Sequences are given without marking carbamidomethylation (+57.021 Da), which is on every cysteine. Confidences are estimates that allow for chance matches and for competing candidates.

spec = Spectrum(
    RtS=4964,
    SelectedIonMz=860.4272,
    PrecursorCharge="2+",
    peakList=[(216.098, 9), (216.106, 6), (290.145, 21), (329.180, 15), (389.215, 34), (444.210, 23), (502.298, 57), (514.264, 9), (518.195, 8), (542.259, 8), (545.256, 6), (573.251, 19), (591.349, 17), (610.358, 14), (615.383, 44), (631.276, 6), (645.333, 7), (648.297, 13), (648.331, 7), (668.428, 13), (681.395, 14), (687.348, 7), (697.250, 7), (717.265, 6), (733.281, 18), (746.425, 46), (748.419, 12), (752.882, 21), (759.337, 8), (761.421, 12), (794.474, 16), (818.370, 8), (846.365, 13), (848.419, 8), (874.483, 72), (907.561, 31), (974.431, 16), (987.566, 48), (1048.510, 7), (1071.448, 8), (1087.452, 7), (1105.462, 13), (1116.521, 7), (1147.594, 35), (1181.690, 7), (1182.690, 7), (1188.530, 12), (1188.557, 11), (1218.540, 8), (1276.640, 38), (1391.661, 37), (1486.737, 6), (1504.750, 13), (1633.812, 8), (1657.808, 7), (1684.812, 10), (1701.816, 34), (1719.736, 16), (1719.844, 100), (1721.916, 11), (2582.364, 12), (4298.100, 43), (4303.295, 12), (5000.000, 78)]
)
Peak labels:
y2 +DR: 290.145
y3 +V: 389.215
y4 +L: 502.298
y5 +L: 615.383
y6 +M: 746.425
y7 +Q: 874.483
y8 +L: 987.566
y9 +C: 1147.594
y10 +E: 1276.640
y11 +D: 1391.661
y12 +L: 1504.750
y12^2+: 752.882
b2 +SQ: 216.098
b3 +L: 329.180
b4 +D: 444.210
b5 +E: 573.251
b6 +C: 733.281
b7 +L: 846.365
b8 +Q: 974.431
b9 +M: 1105.462
b10 +L: 1218.540
y12-H2O: 1486.737
b9-H2O: 1087.452
a5: 545.256
a7: 818.370
p: 1719.844
int. LDEC: 518.195
Proposed sequence: SQLDECLQMLLVDR
Reliability: fair
Next best: SQIDECLQMLLVDR (speculative)

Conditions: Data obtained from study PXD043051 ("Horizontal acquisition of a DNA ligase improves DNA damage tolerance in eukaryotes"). Source organism: Adineta vaga. Bdelloid rotifer Adineta vaga was exposed to X-ray radiation and its soluble proteome was compared with non-irradiated animals at several times after irradiation. The aim was to find proteins induced by ionizing radiation, such as a horizontally acquired DNA ligase. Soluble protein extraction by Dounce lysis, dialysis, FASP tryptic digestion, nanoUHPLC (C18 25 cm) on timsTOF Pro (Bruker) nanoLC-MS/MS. Sample conditions: material: whole animal soluble protein extract. For digestion, trypsin was used. The instrument used was timsTOF Pro.